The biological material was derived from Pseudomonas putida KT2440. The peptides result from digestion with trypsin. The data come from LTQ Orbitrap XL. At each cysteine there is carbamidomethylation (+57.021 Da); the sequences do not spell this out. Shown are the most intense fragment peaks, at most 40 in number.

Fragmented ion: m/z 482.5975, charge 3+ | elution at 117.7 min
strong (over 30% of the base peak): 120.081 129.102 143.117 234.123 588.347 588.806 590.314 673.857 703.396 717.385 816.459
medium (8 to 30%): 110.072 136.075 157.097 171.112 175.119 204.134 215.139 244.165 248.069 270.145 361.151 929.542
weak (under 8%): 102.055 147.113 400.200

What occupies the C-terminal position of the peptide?
It is lysine (K).

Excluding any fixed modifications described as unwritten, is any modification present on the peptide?
No, there is none to report.

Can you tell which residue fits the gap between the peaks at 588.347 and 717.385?
Gap of 129.038 observed, consistent with residue mass 129.043 for glutamate (E).

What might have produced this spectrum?
1) VGISCLVESTRPK (confidence 0.99)

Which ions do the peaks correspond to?
717.39  y(6)
129.10  a(2)
816.46  y(7)
588.81  y(10)++
673.86  y(12)++
588.35  y(5)
143.12  internal-GI-CO
929.54  y(8)
361.15  internal-ISC
248.07  internal-SC
171.11  internal-GI
157.10  b(2)
244.17  y(2)
102.06  imm E
147.11  y(1)